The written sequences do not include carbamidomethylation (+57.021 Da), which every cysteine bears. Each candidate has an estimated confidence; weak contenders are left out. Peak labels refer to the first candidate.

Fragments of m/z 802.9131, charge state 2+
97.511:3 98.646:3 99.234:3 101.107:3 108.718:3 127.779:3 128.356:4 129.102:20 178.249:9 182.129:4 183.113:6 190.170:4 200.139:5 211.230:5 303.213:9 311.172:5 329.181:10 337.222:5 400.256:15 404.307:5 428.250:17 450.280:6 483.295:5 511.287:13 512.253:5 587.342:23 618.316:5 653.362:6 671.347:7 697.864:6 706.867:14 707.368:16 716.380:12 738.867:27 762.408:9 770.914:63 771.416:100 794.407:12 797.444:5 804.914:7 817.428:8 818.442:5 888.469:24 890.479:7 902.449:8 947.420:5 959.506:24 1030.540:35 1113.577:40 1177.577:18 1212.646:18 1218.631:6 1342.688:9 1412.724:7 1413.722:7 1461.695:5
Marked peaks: 303.213 -> y2 | 450.280 -> y3 | 587.342 -> y4 | 716.380 -> y5 | 817.428 -> y6 | 888.469 -> y7 | 959.506 -> y8 | 1030.540 -> y9 | 1177.577 -> y10 | 738.867 -> y13^2 | 200.139 -> b2 | 329.181 -> b3 | 428.250 -> b4 | 129.102 -> y1-H2O | 1113.577 -> y10-CH4SO | 1212.646 -> y11-CH4SO | 1412.724 -> y13-CH4SO | 706.867 -> y13-CH4SO^2 | 182.129 -> b2-H2O | 183.113 -> b2-NH3 | 311.172 -> b3-H2O | 511.287 -> b5-CH4SO | 653.362 -> b7-CH4SO | 101.107 -> a1 | 400.256 -> a4 | 770.914 -> precursor-CH4SO^2 | 794.407 -> precursor-NH3^2 | 707.368 -> y13-CH4SO^2+i | 771.416 -> precursor-CH4SO^2+i | 1413.722 -> y13-CH4SO+i
Best candidate: KAEVM[Oxidation]AAATEHFRK (0.99)
Mods: oxidation on M5; Calculated mass: 1603.8141 Da; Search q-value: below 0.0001; Neutral mass: 1603.812 Da

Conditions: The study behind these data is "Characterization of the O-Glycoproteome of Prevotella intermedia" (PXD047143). The sample was obtained from Prevotella intermedia ATCC 25611 = DSM 20706. Recorded for this sample: strain: ATCC 25611. Protease for the digest: trypsin. Instrument = Orbitrap Fusion Lumos.